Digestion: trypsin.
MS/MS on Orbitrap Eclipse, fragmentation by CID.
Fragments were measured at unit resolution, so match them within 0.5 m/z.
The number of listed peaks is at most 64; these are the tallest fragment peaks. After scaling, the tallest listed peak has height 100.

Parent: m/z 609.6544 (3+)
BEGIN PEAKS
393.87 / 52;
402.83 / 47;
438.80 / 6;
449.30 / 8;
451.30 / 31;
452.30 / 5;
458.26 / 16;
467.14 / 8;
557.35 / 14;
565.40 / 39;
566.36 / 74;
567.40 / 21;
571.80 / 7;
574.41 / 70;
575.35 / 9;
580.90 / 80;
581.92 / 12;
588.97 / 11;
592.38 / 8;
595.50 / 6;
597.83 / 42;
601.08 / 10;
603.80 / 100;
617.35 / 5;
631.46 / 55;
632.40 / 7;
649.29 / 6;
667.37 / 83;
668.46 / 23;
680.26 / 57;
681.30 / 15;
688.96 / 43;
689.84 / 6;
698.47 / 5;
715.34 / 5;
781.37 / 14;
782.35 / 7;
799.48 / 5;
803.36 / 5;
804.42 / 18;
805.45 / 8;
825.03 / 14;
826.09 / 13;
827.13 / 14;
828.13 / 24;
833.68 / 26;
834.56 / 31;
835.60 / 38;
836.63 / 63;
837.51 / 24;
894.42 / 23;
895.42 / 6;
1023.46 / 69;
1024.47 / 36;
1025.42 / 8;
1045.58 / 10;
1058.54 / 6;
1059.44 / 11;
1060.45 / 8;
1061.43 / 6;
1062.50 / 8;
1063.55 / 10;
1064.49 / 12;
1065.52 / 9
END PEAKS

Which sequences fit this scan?
[TMTpro]-MEDTLEHTDK[TMTpro] - 99%

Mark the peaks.
402.83 y4++ | 438.80 b5-H2O++ | 451.30 y1 | 452.30 y1 M+1 | 458.26 y5-H2O++ | 467.14 y5++ | 565.40 b2 or y7-H2O++ | 566.36 y2 | 567.40 y2 M+1 | 571.80 b7-H2O++ | 574.41 y7++ | 580.90 b7++ | 603.80 prec-H2O+++ | 631.46 b8++ | 649.29 y3-H2O | 667.37 y3 | 668.46 y3 M+1 | 680.26 b3 | 681.30 b3 M+1 | 688.96 b9++ | 781.37 b4 | 782.35 b4 M+1 | 804.42 y4 | 805.45 y4 M+1 | 894.42 b5 | 895.42 b5 M+1 | 1023.46 b6 | 1024.47 b6 M+1

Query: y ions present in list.
y1, y2, y3, y4, y5 and y7.

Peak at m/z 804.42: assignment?
That's y4 at m/z 804.42, in other words the last 4 residues (HTDK), charge 1+.

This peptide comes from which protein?
A-kinase anchor protein 12 (AKAP12, Q02952), residues 1239 to 1248.